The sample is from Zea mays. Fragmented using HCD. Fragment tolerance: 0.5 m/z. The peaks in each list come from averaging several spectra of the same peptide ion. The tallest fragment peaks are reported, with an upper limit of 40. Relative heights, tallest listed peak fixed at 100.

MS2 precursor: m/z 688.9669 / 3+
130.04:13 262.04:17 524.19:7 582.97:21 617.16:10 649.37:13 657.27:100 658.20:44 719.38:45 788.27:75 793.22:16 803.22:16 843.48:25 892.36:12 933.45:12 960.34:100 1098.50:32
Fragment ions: 649.37 = y11-H2O++; 657.27 = y5; 788.27 = y6; 803.22 = b8-H2O; 960.34 = y8
Match: SNNFTVSAM(+15.99)HGDMPQQER
Estimated confidence: 0.60